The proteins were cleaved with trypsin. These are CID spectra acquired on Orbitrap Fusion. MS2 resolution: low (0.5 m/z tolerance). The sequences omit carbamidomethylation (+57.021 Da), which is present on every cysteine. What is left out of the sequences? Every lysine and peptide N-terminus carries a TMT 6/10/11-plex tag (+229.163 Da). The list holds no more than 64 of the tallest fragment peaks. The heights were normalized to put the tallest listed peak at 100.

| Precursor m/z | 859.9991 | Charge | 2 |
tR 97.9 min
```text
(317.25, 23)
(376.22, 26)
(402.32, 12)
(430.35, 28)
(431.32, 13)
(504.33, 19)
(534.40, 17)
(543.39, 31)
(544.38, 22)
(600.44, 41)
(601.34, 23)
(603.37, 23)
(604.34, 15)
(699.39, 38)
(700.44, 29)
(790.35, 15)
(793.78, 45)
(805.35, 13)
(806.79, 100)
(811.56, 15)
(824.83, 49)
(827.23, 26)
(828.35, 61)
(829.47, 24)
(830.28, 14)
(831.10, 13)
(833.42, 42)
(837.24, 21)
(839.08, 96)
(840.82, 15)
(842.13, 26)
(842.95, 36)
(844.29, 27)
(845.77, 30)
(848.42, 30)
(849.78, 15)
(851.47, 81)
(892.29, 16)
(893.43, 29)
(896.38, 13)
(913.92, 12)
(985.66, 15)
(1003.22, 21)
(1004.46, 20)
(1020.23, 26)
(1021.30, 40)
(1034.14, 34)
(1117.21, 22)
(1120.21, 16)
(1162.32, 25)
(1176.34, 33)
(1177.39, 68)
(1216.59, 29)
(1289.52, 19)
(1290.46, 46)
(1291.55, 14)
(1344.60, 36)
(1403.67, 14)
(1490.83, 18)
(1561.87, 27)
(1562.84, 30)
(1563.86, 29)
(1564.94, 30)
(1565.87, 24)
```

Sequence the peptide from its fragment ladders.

Charge 2+ and m/z 859.9991 put the neutral mass of the precursor at 1717.984 Da.

y ladder (C-terminus first), start = water + proton (19.018):
y1 376.22: +357.20 = K(+229.16)
y2 504.33: +128.11 = Q
y3 603.37: +99.04 = V
y5 892.29: +288.92 = tentatively C(+57.02) + E, order unknown
y? 1176.34: +284.05 = tentatively F + H, or H + M(+15.99), or Q + R, order unknown
y? 1289.52: +113.18 = L/I
Taking the last y ion from MH+ leaves 429.47 = tentatively A + E, or L/I + S, or T + V, after taking off the terminal +229.16, order unknown

b series, N-terminal residue first, counted from a proton (1.007):
b1 317.25: +316.24 = S with the terminal +229.16
b2 430.35: +113.10 = L/I
b3 543.39: +113.04 = L/I
b4 600.44: +57.05 = G
b5 699.39: +98.95 = V

From b 699.39, y 892.29 and the neutral mass: 128.32 = Q

Combined: SLLGVQ<288.92>VQK. These steps give only the mass of each gap. L = Leu or Ile.

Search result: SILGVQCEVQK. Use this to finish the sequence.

Gap 288.92 -> C[Carbamidomethyl]E (289.073)
Peptide mass: 1717.980 Da (calculated).

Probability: 99%
Fragment ions: [(317.25, "b1"), (376.22, "y1"), (402.32, "a2"), (430.35, "b2"), (504.33, "y2"), (543.39, "b3"), (600.44, "b4"), (603.37, "y3"), (699.39, "b5"), (892.29, "y5"), (1176.34, "y8"), (1289.52, "y9")]